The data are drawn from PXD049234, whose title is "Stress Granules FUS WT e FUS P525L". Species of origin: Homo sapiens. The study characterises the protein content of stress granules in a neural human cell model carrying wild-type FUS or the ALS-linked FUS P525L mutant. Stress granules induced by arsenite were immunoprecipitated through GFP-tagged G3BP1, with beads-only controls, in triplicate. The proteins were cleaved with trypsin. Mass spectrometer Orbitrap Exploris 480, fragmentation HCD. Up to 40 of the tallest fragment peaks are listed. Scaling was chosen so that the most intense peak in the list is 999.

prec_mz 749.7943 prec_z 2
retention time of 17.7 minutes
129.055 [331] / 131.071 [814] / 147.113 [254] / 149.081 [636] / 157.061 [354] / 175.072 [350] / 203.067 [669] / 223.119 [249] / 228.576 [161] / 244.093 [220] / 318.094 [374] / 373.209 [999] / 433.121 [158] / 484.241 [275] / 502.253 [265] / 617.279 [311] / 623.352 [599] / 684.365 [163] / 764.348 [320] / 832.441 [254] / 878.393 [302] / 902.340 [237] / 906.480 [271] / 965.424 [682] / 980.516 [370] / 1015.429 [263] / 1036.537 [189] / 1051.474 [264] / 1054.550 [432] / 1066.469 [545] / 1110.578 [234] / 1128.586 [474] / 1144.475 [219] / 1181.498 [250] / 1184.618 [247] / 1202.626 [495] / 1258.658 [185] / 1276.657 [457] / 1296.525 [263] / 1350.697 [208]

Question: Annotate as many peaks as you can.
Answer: 147.113 is y1 | 175.072 is a2 | 203.067 is b2 | 318.094 is b3 | 373.209 is y3 | 433.121 is b4 | 484.241 is y4-H2O | 502.253 is y4 | 617.279 is y5 | 764.348 is y6 | 878.393 is y7 | 965.424 is y8 | 1066.469 is y9 | 1181.498 is y10 | 1296.525 is y11

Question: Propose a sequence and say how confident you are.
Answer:
- SDDDTSNFDEPEK 99%